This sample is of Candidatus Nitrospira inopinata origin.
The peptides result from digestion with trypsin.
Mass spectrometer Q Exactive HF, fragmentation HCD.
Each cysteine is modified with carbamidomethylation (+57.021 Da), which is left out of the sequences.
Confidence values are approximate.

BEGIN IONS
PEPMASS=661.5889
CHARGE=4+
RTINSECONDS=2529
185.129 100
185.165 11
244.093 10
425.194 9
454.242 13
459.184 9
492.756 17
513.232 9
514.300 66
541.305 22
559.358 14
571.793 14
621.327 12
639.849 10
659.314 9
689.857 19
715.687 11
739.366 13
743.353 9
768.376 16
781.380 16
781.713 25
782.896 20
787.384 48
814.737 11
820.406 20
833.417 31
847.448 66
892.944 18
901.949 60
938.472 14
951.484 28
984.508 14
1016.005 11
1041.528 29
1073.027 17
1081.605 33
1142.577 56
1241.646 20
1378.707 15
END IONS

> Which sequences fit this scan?
ALVGSANEVHTWHVTGHWFPLER (99%)

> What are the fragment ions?
185.129,b2
244.093,internal NE
425.194,internal HTW
492.756,y7(2+)
514.300,y4
571.793,y9(2+)
621.327,y10(2+)
689.857,y11(2+)
715.687,y17(3+)
739.366,y18(3+)
768.376,y19(3+)
782.896,y12(2+)
787.384,y20(3+)
820.406,y21(3+)
833.417,y13(2+)
847.448,y6
892.944,y14-H2O(2+)
901.949,y14(2+)
951.484,y15(2+)
984.508,y7
1016.005,y16(2+)
1041.528,y8
1073.027,y17(2+)
1142.577,y9
1241.646,y10
1378.707,y11